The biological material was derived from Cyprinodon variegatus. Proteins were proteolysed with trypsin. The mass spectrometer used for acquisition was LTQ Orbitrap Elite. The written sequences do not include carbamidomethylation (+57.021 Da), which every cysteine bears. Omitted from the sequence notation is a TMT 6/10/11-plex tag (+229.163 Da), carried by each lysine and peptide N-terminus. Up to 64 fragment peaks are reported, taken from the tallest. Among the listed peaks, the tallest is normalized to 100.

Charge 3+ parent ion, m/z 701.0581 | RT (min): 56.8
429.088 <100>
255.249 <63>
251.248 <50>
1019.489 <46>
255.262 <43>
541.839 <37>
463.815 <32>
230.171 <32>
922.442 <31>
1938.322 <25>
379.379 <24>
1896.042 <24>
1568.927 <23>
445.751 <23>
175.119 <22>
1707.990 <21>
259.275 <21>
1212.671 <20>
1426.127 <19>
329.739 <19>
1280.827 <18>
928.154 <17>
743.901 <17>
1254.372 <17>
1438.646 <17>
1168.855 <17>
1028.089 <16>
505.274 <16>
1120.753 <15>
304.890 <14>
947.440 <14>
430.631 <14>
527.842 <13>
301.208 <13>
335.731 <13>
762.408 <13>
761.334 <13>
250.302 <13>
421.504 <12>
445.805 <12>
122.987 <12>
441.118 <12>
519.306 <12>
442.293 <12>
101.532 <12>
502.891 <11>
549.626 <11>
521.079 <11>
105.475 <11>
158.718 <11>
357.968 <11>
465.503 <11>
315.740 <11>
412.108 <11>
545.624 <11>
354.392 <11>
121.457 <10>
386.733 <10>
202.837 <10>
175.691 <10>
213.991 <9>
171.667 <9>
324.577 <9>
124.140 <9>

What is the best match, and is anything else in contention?
  AKPAGAQPCGVTSATAR: firm

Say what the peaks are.
y1 = 175.119, y5 = 505.274, y8 = 762.408, y9 = 922.442, y10 = 1019.489, b1 = 301.208, b2^2+ = 329.739, b5^2+ = 442.293, b7^2+ = 541.839, tag ion = 230.171

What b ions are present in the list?
b1, b2, b5 and b7.

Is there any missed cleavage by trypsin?
No, none.

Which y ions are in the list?
y1, y5, y8, y9 and y10.

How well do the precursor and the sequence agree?
Calculated m/z 701.0578 implies an error of +0.4 ppm.